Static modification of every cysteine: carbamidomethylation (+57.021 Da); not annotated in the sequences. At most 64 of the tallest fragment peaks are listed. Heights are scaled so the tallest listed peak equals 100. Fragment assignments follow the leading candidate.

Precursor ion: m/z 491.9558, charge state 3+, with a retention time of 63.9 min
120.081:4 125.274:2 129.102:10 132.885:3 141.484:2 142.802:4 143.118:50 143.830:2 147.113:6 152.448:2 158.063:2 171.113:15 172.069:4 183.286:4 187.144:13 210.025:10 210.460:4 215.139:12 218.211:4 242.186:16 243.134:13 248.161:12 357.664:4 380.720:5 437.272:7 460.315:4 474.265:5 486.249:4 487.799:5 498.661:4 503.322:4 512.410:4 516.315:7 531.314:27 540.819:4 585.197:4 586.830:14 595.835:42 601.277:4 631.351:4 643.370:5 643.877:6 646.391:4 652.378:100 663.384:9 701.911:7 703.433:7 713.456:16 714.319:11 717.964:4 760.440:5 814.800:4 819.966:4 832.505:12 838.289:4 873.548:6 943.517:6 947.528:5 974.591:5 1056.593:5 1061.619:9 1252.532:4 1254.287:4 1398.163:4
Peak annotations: 147.113 = y(1); 248.161 = y(2); 460.315 = y(4); 703.433 = y(6); 873.548 = y(8); 437.272 = y(8)++; 974.591 = y(9); 487.799 = y(9)++; 1061.619 = y(10); 531.314 = y(10)++; 595.835 = y(11)++; 652.378 = y(12)++; 701.911 = y(13)++; 171.113 = b(2); 129.102 = y(1)-H2O; 586.830 = y(11)-H2O++; 643.370 = y(12)-H2O++; 143.118 = a(2); 187.144 = internal LT-CO; 215.139 = internal LT; 242.186 = internal IK; 243.134 = internal LE; 643.877 = y(12)-H2O++ isotope
Best hit: AVLESTGIKDVLTK - confident
Formula: C65H116N16O22; Calculated monoisotopic mass: 1472.8450 Da; Explained intensity: 66%; Cleavages seen: 10 of 13; Residues whose order the peaks leave open: G7-I8, K9-D10, V11-L12

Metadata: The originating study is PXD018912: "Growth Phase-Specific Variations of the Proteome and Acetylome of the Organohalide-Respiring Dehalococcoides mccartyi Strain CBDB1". The sample under study is from Dehalococcoides mccartyi CBDB1. Cleavage enzyme: trypsin.